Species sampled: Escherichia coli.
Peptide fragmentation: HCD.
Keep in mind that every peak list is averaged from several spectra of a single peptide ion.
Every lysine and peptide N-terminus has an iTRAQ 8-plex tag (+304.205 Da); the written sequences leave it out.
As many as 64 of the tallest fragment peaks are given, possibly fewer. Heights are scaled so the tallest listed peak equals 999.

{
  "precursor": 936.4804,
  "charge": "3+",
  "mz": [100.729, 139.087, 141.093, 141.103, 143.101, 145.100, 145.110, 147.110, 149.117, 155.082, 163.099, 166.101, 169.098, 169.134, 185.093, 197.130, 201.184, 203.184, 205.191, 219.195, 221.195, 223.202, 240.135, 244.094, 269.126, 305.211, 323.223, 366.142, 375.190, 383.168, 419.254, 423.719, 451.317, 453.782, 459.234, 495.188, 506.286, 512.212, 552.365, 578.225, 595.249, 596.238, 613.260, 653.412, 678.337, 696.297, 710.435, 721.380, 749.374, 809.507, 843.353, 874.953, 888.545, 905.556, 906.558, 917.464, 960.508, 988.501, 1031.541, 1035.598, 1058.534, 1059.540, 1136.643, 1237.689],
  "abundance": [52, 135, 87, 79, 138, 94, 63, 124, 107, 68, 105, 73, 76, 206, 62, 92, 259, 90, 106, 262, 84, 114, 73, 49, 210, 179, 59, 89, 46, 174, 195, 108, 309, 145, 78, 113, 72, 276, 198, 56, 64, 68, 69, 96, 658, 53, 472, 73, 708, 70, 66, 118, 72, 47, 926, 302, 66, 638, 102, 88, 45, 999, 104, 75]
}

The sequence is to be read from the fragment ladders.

Converting the precursor at m/z 936.4804 (3+) to neutral mass gives 2806.419 Da.

With water plus a proton (19.018) as the starting point, the y ladder from the C-terminus reads:
y1 451.317: +432.299 = K(+304.21)
y2 552.365: +101.048 = T
y3 653.412: +101.047 = T
y4 710.435: +57.023 = G
y5 809.507: +99.072 = V
y6 906.558: +97.051 = P
y7 1035.598: +129.040 = E
y8 1136.643: +101.045 = T
y9 1237.689: +101.046 = T
Delta (MH+ - last y): 1569.74 = a stretch of undetermined residues

The b ions, taken from the N-terminus, build up from a proton (1.007):
b1 419.254: +418.247 = N with the terminal +304.21
b2 506.286: +87.032 = S
b4 678.337: +172.051 = tentatively D + G, order unknown
b5 749.374: +71.037 = A
b7 917.464: +168.090 = tentatively A + P, order unknown
b8 988.501: +71.037 = A
b9 1059.540: +71.039 = A

The complement of y 1237.689 lies 511.20 from b 1059.540: a stretch of undetermined residues

What the steps support is NS{172.051}A{168.090}AA{511.20}TTEPVGTTK; they leave the rest open.

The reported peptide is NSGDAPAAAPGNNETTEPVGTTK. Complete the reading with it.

172.051: GD, 172.048 by calculation
168.090: PA, 168.090 by calculation
511.20: PGNNE, 511.203 by calculation
Calculated mass 2806.419 Da; observed 2806.419 Da.

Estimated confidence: 99%
Ions assigned:
int AP-CO	141.103
int PG	155.082
int AP	169.098
int PV-CO	169.134
int PV	197.130
int APA	240.135
int NE	244.094
int PGN	269.126
intact tag	305.211
int PGNN	383.168
b1+	419.254
y1+	451.317
y6++	453.782
b2+	506.286
int PGNNE	512.212
y2+	552.365
int PGNNET	613.260
y3+	653.412
b4+	678.337
y4+	710.435
a5+	721.380
b5+	749.374
y5+	809.507
y14++	874.953
y6-H2O+	888.545
y6+	906.558
b7+	917.464
a8+	960.508
b8+	988.501
a9+	1031.541
y7+	1035.598
b9+	1059.540
y8+	1136.643
y9+	1237.689